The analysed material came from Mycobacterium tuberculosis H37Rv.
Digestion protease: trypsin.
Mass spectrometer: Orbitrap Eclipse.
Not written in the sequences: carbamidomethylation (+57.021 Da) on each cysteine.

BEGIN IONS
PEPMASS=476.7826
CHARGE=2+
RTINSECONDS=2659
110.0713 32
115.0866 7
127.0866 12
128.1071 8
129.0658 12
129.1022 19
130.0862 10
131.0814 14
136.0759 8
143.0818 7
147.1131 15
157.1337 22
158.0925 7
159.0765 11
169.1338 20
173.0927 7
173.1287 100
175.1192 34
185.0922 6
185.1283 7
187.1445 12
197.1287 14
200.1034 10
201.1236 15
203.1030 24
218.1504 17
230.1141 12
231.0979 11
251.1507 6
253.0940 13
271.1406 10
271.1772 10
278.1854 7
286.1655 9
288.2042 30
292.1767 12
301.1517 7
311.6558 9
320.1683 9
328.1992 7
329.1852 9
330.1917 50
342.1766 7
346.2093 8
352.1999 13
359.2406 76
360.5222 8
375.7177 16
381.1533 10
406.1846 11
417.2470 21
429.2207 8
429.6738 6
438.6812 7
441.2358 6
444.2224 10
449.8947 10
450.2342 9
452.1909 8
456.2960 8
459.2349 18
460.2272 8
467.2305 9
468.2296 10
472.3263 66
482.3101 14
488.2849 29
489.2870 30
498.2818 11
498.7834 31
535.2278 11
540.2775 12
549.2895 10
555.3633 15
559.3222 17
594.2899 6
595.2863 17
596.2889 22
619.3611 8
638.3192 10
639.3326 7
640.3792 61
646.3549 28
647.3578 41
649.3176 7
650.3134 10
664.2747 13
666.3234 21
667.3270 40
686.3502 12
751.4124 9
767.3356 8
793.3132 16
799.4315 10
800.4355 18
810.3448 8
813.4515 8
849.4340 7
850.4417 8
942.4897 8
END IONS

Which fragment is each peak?
y1+ (175.1192) | y2+ (288.2042) | y3+ (359.2406) | y4+ (456.2960) | y6+ (640.3792) | b2+ (185.1283) | y1-NH3+ (158.0925) | y2-NH3+ (271.1772) | y7-NH3+ (751.4124) | y7-H2O++ (375.7177) | b7-H2O+ (647.3578) | a2+ (157.1337)

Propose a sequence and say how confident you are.
AIQPSPALR
Confidence: almost certain
Could also be: none close
Apparently also in the isolation window: TLHDQALSAAAQAK/3 at m/z 475.59, with y1+ (147.1131) | y2+ (218.1504) | y3+ (346.2093) | b3+ (352.1999) | y4+ (417.2470) | y5+ (488.2849) | y6+ (559.3222) | b5+ (595.2863) | y7+ (646.3549) | b6+ (666.3234)